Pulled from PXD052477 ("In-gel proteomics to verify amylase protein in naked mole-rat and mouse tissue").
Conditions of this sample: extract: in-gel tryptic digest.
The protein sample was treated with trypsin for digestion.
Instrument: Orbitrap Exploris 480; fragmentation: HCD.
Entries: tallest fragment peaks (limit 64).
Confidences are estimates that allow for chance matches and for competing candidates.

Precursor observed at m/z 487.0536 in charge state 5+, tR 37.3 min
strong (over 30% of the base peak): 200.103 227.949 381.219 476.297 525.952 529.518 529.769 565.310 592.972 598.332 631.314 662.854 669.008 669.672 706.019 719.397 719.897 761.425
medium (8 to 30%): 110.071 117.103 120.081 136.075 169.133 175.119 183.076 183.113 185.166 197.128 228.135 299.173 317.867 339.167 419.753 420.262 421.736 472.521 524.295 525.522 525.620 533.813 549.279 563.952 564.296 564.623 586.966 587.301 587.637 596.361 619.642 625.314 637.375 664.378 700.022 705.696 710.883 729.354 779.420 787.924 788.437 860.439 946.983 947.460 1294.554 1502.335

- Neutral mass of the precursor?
  2430.232 Da, found by subtracting 1.00728 from the m/z and multiplying the difference by 5.

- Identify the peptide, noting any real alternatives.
  AQVQLDSDHLEEDIHRLKER, 99%

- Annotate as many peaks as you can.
  110.07 is imm H; 175.12 is y1; 183.08 is b2-NH3; 200.10 is b2; 228.14 is int QV; 299.17 is b3; 317.87 is y7+++; 419.75 is y6++; 476.30 is y7++; 525.62 is y12+++; 525.95 is y12+++ isotope; 533.81 is y8++; 592.97 is y14+++; 598.33 is y9++; 631.31 is y15+++; 662.85 is y10++; 669.01 is y16+++; 710.88 is y11-NH3++; 719.40 is y11++; 719.90 is y11++ isotope; 787.92 is y12++

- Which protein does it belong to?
  Neurofilament medium polypeptide (Nefm, P08553, Mus musculus), residues 167 to 186; it is shared, with other genes numbering 2.

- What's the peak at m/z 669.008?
  m/z 669.008 is assigned as y16+++, that is, the last 16 residues (LDSDHLEEDIHRLKER), charge 3+.